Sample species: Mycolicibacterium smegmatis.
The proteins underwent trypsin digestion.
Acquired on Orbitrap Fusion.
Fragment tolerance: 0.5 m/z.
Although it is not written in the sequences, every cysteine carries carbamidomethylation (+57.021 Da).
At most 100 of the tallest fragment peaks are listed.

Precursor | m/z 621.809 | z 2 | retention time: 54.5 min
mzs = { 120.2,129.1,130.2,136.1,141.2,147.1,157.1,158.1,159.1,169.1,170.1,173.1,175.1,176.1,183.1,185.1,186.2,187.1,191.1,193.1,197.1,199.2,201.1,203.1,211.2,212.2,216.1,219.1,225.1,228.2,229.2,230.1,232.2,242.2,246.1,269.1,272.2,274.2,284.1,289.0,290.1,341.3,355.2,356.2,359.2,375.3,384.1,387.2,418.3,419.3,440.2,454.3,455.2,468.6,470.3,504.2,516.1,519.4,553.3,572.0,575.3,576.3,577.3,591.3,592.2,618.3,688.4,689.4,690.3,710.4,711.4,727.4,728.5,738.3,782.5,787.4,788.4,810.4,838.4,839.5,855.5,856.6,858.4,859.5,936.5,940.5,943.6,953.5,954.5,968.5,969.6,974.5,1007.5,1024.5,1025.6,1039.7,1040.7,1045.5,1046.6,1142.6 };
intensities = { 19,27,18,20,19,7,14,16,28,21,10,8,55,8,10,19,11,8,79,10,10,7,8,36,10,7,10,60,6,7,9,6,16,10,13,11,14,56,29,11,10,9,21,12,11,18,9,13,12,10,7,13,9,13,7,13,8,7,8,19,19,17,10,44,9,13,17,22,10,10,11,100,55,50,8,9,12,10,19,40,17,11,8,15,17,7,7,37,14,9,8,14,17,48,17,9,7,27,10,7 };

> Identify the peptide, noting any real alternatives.
AFANTFSESLR
Confidence: confident, 99%

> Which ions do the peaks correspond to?
immonium F: 120.2
y1-H2O: 157.1
y1-NH3: 158.1
y1: 175.1
a2: 191.1
b2-H2O: 201.1
b2: 219.1
b3-H2O: 272.2
b3: 290.1
y3: 375.3
b4-NH3: 387.2
y4: 504.2
y5: 591.3
y5 13C: 592.2
y6: 738.3
y7: 839.5
y8: 953.5
y8 13C: 954.5
y9-NH3: 1007.5
y9: 1024.5
y9 13C: 1025.6

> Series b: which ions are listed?
b2 and b3.

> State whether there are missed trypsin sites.
Count: 0.

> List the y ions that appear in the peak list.
y1, y3, y4, y5, y6, y7, y8 and y9.

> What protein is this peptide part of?
NADP-dependent 3-hydroxy acid dehydrogenase YdfG (MSMEI_4605, I7GCS8), residues 162 to 172.